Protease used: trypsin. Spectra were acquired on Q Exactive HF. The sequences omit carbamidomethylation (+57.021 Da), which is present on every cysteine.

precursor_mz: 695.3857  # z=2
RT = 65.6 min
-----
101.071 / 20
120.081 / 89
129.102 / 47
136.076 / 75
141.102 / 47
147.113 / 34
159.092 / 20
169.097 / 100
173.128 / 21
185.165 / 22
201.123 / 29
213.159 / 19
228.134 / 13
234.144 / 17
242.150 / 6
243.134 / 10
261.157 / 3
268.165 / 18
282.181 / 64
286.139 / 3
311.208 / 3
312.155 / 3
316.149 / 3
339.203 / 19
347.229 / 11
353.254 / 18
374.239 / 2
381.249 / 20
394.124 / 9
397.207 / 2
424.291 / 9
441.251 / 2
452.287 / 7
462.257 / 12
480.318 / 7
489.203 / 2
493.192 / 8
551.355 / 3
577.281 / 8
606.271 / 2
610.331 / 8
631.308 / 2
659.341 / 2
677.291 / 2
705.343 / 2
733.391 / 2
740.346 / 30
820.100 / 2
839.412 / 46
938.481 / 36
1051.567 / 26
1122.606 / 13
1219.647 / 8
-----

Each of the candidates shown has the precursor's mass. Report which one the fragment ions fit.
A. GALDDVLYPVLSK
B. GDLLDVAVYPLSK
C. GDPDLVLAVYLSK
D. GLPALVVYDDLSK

GLPALVVYDDLSK (D). How many b and y ions match? 4 for A, 4 for B, 3 for C and 16 for D.

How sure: 99%
Peak identities: [(129.10, "y1-H2O"), (136.08, "imm(Y)"), (147.11, "y1"), (234.14, "y2"), (268.17, "b3"), (282.18, "internal LPA"), (311.21, "a4"), (316.15, "internal DLS"), (339.20, "b4"), (347.23, "y3"), (381.25, "internal PALV"), (394.12, "internal YDD"), (424.29, "a5"), (452.29, "b5"), (462.26, "y4"), (480.32, "internal PALVV"), (493.19, "internal VYDD"), (551.36, "b6"), (577.28, "y5"), (610.33, "y11^2"), (740.35, "y6"), (839.41, "y7"), (938.48, "y8"), (1051.57, "y9"), (1122.61, "y10"), (1219.65, "y11")]